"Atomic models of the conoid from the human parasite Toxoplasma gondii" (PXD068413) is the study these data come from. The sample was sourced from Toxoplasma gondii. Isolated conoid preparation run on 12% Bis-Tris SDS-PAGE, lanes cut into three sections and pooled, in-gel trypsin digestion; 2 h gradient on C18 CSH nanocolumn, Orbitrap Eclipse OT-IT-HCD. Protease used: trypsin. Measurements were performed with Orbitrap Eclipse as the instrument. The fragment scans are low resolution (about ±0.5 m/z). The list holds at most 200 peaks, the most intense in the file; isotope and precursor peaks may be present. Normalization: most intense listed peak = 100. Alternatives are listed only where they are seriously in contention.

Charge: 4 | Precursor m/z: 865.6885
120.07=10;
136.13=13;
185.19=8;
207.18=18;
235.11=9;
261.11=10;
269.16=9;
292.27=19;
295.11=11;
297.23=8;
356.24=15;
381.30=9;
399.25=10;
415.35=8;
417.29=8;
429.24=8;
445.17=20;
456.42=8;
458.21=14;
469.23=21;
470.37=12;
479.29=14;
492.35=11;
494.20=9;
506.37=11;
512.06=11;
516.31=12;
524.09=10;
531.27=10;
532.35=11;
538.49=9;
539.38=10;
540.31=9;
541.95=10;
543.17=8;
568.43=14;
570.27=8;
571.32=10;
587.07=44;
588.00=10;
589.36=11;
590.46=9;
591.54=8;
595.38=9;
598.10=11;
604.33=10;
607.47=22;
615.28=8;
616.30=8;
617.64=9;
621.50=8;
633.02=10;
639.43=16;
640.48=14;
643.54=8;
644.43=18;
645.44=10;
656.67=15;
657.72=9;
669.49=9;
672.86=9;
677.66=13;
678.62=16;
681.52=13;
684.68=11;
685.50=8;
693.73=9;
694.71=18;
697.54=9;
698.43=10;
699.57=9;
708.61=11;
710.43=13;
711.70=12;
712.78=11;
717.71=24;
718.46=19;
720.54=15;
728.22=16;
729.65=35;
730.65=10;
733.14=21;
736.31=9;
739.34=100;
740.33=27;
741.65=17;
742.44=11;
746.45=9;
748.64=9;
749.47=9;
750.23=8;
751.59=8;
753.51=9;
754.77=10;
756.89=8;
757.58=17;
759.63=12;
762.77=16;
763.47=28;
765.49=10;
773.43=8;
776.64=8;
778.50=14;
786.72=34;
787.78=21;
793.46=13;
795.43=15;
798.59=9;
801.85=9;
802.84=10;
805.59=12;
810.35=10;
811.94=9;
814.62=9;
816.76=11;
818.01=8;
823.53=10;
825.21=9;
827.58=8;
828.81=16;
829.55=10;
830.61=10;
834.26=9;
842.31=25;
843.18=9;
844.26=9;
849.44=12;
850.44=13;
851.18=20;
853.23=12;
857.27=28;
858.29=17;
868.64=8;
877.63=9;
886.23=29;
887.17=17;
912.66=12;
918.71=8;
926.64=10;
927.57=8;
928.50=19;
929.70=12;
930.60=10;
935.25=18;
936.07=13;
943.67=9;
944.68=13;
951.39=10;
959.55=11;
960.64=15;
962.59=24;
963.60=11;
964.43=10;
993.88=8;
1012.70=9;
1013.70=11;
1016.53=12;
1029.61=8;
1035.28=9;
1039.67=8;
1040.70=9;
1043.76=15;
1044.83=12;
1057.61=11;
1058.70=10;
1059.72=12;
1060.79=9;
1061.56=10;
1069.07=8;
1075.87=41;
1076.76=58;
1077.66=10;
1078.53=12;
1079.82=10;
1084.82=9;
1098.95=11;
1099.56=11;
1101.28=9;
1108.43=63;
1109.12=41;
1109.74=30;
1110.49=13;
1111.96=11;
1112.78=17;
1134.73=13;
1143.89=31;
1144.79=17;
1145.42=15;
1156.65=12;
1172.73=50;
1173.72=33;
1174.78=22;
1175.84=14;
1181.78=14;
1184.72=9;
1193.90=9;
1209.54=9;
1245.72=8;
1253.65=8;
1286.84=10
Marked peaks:
| m/z | ion |
|---|---|
| 492.35 | y4+ |
| 720.54 | y6+ +ID |
| 429.24 | y7++ +H |
| 1172.73 | y10+ +PFA |
| 587.07 | y10++ |
| 729.65 | y13++ +ATL |
| 786.72 | y14++ +N |
| 886.23 | y16++ +AQ |
| 1059.72 | y19++ +SLM(+15.99) |
| 1108.43 | y20++ +P |
| 739.34 | y20+++ |
| 1143.89 | y21++ +A |
| 292.27 | b3+ +AYG |
| 506.37 | b5+ +LT |
| 962.59 | b9+ |
| 1245.72 | b12+ +IVA |
| 607.47 | y5+ or b6+ |
| 1075.87 | y9+ or b10+ |
| 963.60 | b9+ iso1 |
| 1173.72 | y10+ iso1 |
Top candidate: AYGLTTPEEIVAPSLM(+15.99)AQNATLPFAHIDM(+15.99)LGR [firm, 99%]
Mods: oxidation on M16 and oxidation on M29
Molecular formula: C153H243N39O48S2
Calculated monoisotopic mass: 3458.7214 Da
Matched intensity: 21%
Backbone bonds with an ion: 13 of 31
Source protein: NAD/NADP octopine/nopaline dehydrogenase, alpha-helical domain-containing protein (TGME49_290200, A0A125YGZ5)
Protein positions: 401-432
Observed mass: 3458.725 Da